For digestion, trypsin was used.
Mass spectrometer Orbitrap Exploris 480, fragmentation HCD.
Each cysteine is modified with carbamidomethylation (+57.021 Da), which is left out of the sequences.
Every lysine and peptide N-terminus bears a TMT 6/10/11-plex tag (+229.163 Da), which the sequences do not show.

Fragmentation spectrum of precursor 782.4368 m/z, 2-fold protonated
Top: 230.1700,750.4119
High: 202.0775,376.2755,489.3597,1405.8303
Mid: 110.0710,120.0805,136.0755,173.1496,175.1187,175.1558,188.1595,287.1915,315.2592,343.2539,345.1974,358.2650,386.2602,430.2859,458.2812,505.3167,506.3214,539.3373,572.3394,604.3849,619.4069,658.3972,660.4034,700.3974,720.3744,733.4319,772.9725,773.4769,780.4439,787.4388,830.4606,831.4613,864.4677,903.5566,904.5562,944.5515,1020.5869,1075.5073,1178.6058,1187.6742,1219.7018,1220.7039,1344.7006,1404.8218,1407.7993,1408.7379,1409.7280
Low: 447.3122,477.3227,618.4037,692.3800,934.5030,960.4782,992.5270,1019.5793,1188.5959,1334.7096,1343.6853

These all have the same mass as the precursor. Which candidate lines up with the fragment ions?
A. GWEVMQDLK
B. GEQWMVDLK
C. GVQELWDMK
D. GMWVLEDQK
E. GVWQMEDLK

Candidate E. Matching b and y ions: 7 for A, 8 for B, 5 for C, 3 for D and 14 for E.

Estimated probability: 0.99
Fragment ions: 230.1700 cleaved tag; 287.1915 b_1; 358.2650 a_2; 376.2755 y_1; 386.2602 b_2; 489.3597 y_2; 572.3394 b_3; 604.3849 y_3; 700.3974 b_4; 733.4319 y_4; 864.4677 y_5; 960.4782 b_6; 992.5270 y_6; 1075.5073 b_7; 1178.6058 y_7; 1188.5959 b_8